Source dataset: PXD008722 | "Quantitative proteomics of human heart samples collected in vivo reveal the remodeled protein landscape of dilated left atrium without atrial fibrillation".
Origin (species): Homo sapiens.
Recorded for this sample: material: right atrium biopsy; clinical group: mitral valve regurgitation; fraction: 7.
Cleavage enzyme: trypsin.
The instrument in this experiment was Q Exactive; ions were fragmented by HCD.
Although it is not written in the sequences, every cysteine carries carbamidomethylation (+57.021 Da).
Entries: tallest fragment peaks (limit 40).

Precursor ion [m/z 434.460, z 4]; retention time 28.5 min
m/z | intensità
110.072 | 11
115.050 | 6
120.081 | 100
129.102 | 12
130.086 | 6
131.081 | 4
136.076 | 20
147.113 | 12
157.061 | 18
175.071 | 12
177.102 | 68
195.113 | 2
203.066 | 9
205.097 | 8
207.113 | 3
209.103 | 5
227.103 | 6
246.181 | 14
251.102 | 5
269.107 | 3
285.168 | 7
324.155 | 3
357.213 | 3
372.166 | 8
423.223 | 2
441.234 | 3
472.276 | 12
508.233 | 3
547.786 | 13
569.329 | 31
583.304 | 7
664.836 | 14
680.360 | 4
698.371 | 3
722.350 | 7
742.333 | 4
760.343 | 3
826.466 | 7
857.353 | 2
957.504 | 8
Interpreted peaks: y1 +K (147.113), y2 +V (246.181), y4 +PE (472.276), y5 +P (569.329), y5^2 (285.168), y6 +E (698.371), y7 +K (826.466), y8 +M (957.504), y9^2 +H (547.786), y10^2 +A (583.304), y11^2 +Y (664.836), y12^2 +D (722.350), b2 +GF (205.097), y1-18 (129.102), y1-17 (130.086), y3-18 (357.213), y6-18 (680.360), a2 (177.102), int. SD-28 (175.071), int. PP (195.113), int. SD (203.066), int. AH (209.103), int. EP (227.103), int. HM (269.107), int. EPP (324.155), int. YAH (372.166), int. PPEV (423.223), imm H (110.072), imm F (120.081), imm Y (136.076)
Suggested sequence: GFSDYAHMKEPPEVK
Confidence: confident, 99%
Formula: C78H115N19O24S
Share of listed intensity explained: 89%
Backbone bonds with an ion: 12 of 14
Source protein: Nebulette (NEBL, O76041)
Neutral mass: 1733.811 Da
Stretches of unproven order: G1-F2, P12-E13